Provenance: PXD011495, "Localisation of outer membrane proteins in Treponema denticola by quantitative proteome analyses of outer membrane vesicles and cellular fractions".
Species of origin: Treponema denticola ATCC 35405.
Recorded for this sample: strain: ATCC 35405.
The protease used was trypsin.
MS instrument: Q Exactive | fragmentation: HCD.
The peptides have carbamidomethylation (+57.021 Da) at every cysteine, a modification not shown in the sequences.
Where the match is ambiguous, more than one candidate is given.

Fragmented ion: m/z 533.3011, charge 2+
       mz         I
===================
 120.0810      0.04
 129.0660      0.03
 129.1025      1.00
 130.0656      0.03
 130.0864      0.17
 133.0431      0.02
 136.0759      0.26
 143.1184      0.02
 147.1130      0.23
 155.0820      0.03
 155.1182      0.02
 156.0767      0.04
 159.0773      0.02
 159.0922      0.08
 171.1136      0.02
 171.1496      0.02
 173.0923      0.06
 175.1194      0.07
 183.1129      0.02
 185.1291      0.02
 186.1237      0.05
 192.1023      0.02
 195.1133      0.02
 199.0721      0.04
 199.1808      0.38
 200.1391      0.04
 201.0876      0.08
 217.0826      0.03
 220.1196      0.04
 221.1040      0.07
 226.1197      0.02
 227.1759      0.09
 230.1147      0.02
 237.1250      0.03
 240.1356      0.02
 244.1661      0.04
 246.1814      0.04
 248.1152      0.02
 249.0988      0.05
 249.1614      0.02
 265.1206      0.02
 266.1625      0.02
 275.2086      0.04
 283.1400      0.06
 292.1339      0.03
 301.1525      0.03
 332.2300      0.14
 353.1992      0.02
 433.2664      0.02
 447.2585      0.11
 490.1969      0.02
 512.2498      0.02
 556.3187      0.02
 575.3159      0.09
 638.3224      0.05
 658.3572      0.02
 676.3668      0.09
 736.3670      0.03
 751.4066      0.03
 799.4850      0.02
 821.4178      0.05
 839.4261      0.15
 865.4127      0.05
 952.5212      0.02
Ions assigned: [(147.1130, "y1 +K"), (275.2086, "y2 +K"), (332.2300, "y3 +G"), (447.2585, "y4 +D"), (575.3159, "y6 +GA"), (676.3668, "y7 +T"), (839.4261, "y8 +Y"), (227.1759, "b2 +II"), (129.1025, "y1-H2O"), (130.0864, "y1-NH3"), (658.3572, "y7-H2O"), (821.4178, "y8-H2O"), (199.1808, "a2"), (129.0660, "internal GA"), (159.0773, "internal TG"), (186.1237, "internal GK"), (230.1147, "internal TGA"), (237.1250, "internal YT-CO"), (265.1206, "internal YT"), (301.1525, "internal DGK"), (136.0759, "imm. Y")]
Peptide call: IIYTGADGKK 99%
Molecular formula: C48H80N12O15; Calculated monoisotopic mass: 1064.5866 Da; Matched intensity: 68%; Backbone bonds with an ion: 7 of 9; From protein: Peptidase S9 prolyl oligopeptidase catalytic domain-containing protein (TDE_0100, Q73RI8); Taxon: Treponema denticola; Measured neutral mass: 1064.588 Da